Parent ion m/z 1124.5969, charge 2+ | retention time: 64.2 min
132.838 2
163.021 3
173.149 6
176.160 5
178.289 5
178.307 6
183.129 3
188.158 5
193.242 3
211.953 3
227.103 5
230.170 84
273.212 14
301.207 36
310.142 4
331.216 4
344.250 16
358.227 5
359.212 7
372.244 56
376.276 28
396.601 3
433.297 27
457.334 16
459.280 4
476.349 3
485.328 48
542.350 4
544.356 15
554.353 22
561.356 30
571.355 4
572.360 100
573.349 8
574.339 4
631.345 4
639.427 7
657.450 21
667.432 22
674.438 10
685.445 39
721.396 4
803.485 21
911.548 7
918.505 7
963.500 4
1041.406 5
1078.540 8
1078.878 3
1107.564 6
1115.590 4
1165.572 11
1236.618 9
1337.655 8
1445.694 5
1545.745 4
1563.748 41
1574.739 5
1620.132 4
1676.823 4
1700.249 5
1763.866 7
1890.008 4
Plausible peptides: {"[TMT6plex]-AALSLPETASC[Carbamidomethyl]DEIQGK[TMT6plex]": "high"}
Precursor mass error: -1.3 ppm; Matched intensity: 82%; Organism: Mus musculus; Order not shown by the fragments: P6-E7
Assignments: 227.103 -> int. PE | 230.170 -> cleaved tag | 273.212 -> a1 | 301.207 -> b1 | 344.250 -> a2 | 372.244 -> b2 | 376.276 -> y1 | 433.297 -> y2 | 457.334 -> a3 | 485.328 -> b3 | 554.353 -> b4-H2O | 561.356 -> y3 | 572.360 -> b4 | 657.450 -> a5 | 667.432 -> b5-H2O | 674.438 -> y4 | 685.445 -> b5 | 803.485 -> y5 | 911.548 -> b7 | 918.505 -> y6 | 1078.540 -> y7 | 1115.590 -> precursor-H2O++ | 1165.572 -> y8 | 1236.618 -> y9 | 1337.655 -> y10 | 1545.745 -> y12-H2O | 1563.748 -> y12 | 1574.739 -> b13 | 1676.823 -> y13 | 1763.866 -> y14

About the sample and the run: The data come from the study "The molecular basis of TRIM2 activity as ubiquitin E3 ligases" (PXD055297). Species listed for the study: Homo sapiens and Mus musculus. Proteolysis: trypsin. Precursors were fragmented using HCD.